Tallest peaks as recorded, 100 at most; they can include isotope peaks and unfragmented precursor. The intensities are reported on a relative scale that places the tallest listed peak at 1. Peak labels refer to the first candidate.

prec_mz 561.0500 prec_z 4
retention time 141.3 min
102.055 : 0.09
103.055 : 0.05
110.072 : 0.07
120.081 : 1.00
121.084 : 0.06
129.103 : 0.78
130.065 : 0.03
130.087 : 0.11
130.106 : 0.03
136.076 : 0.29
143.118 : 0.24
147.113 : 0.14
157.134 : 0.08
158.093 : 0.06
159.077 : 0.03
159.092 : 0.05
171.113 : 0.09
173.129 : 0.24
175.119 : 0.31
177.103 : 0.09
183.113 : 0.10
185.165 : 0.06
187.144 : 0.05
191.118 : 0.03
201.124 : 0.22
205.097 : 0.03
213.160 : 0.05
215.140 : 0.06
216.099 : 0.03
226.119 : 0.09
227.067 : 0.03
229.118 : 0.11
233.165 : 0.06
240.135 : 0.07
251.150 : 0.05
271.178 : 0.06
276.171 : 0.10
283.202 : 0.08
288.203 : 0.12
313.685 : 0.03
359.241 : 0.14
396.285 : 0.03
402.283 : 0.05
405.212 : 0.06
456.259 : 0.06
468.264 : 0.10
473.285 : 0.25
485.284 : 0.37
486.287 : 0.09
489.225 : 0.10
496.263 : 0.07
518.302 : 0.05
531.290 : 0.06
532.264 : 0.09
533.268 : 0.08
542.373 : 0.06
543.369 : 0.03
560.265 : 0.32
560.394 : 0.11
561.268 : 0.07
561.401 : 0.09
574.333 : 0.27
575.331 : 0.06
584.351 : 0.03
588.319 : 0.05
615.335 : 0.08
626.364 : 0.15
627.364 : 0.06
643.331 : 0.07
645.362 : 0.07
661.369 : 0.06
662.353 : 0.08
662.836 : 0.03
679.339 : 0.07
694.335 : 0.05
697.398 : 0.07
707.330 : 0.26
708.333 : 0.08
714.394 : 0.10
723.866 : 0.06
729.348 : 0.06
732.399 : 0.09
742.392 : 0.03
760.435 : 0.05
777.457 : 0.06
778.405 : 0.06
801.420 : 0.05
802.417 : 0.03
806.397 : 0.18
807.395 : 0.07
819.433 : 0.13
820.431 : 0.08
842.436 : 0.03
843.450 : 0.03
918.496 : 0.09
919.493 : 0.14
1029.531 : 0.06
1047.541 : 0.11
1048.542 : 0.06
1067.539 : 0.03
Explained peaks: 175.119 = y1 +R, 288.203 = y2 +L, 359.241 = y3 +A, 473.285 = y4 +N, 574.333 = y5 +T, 645.362 = y6 +A, 732.399 = y7 +S, 819.433 = y8 +S, 918.496 = y9 +V, 1047.541 = y10 +E, 588.319 = y11^2 +K, 489.225 = b4, 707.330 = b6 +AF, 806.397 = b7 +V, 919.493 = b8 +I, 662.353 = b11^2 +FKE, 158.093 = y1-17, 271.178 = y2-17, 456.259 = y4-17, 714.394 = y7-18, 801.420 = y8-18, 1029.531 = y10-18, 496.263 = b5-64, 643.331 = b6-64, 679.339 = a6, 778.405 = a7, 405.212 = internal-FKE, 102.055 = imm E, 120.081 = imm F, 121.084 = imm F+i, 575.331 = y5+i, 708.333 = b6+i, 802.417 = y8-18+i, 807.395 = b7+i, 820.431 = y8+i, 1048.542 = y10+i
Leading candidate: M[Oxidation]RGQAFVIFKEVSSATNALR, 0.99
PTMs: oxidation on M1; Calculated monoisotopic mass: 2240.1736 Da; Intensity explained: 43%; Bond coverage: 15 of 19; Species: Homo sapiens; Stretches of unproven order: M1-Q4, A5-F6

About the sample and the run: Sample species: Homo sapiens. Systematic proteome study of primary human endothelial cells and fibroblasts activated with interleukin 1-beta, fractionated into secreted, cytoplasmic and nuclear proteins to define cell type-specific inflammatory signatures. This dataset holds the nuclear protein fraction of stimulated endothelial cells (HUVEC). The sample: strain: HUVEC (primary human umbilical vein endothelial cells); material: endothelial cells; treatment: interleukin 1-beta; extract: nuclear protein fraction; method: label-free DDA, Q Exactive. Digestion of the proteins employed trypsin. The experiment used HCD for fragmentation.